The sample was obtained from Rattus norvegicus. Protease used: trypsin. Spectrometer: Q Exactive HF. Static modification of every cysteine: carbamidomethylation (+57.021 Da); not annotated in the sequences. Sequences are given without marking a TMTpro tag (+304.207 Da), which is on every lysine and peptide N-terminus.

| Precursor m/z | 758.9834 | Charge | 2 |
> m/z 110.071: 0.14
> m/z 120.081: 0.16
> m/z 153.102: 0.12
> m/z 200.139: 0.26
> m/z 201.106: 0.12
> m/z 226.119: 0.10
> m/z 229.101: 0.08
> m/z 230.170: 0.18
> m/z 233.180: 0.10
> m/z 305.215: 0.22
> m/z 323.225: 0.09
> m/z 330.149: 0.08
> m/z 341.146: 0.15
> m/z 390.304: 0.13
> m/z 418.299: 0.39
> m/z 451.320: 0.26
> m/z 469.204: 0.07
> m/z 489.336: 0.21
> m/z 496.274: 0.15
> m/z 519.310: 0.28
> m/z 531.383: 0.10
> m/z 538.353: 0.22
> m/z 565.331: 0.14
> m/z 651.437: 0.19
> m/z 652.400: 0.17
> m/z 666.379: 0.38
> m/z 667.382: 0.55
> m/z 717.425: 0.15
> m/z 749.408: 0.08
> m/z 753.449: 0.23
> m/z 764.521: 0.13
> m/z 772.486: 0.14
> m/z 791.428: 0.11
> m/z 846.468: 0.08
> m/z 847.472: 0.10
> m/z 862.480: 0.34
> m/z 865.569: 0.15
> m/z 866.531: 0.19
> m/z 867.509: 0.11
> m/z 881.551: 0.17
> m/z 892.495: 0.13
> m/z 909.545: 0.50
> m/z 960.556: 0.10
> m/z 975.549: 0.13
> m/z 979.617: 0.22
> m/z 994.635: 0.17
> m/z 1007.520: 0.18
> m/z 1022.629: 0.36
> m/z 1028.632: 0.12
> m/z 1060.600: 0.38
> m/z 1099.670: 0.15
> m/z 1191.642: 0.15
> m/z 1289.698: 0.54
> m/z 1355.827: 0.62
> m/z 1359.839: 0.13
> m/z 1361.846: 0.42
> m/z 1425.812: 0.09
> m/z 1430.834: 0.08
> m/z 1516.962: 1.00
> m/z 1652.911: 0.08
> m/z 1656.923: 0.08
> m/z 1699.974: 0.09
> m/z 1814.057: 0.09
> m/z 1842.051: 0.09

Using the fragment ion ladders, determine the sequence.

Given a precursor m/z of 758.9834 and a charge of 2+, the neutral mass equals 1515.952 Da.

The y series is read from the C-terminus and starts from water plus a proton (19.018):
y1 451.320: +432.302 = K(+304.21)
y2 538.353: +87.033 = S
y3 651.437: +113.084 = L/I
y4 764.521: +113.084 = L/I
y5 865.569: +101.048 = T
y6 1028.632: +163.063 = Y
y7 1099.670: +71.038 = A
Final y -> MH+: 417.29 = L/I with the terminal +304.21

b ladder, read from the N-terminal end, beginning with a proton (1.007):
b1 418.299: +417.292 = L/I with the terminal +304.21
b2 489.336: +71.037 = A
b3 652.400: +163.064 = Y
b4 753.449: +101.049 = T
b5 866.531: +113.082 = L/I
b6 979.617: +113.086 = L/I
From the last b ion to the whole peptide (MH+, less water): 519.33 = a gap that may be K(+304.21) + S (this step gives no order)

LAYTLLSK matches; calculated mass 1515.952 Da. Caveat: nothing in these steps tells L from I.

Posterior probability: 99%
Fragment matches: 305.215 [whole tag], 390.304 [a(1)], 418.299 [b(1)], 451.320 [y(1)], 489.336 [b(2)], 538.353 [y(2)], 651.437 [y(3)], 652.400 [b(3)], 753.449 [b(4)], 764.521 [y(4)], 865.569 [y(5)], 866.531 [b(5)], 979.617 [b(6)], 1028.632 [y(6)], 1099.670 [y(7)], 1516.962 [precursor]